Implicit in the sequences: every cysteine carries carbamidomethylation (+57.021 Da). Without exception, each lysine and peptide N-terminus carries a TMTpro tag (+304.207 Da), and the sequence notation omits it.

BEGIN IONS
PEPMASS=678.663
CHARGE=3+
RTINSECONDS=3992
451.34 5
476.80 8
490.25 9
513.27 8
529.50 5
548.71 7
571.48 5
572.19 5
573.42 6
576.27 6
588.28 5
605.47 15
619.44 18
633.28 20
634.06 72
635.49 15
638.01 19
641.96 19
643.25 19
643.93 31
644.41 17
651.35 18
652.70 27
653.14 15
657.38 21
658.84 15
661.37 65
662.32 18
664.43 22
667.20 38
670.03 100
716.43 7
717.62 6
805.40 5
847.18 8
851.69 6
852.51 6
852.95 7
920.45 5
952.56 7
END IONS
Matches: {"SNVFAEYNDAESVER": "good, 90%"}
Modifications: only the fixed ones
Formula: C81[13C]7H133N21[15N]2O32
Calculated mass: 2032.9663 Da
Precursor neutral mass: 2032.967 Da
Peak annotations:
- y11^2+, 641.96
- y5, 619.44
- b3, 605.47
- y4, 490.25
- b6, 952.56

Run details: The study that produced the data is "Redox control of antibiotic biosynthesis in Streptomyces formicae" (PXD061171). The sample material stems from Streptomyces formicae. Recorded for this sample: material: whole-cell biomass; medium: SFM agar; time: 5 days growth. Digestion protease: trypsin. Instrument = Orbitrap Eclipse; fragmentation = CID. The fragment scans are low resolution (about ±0.5 m/z).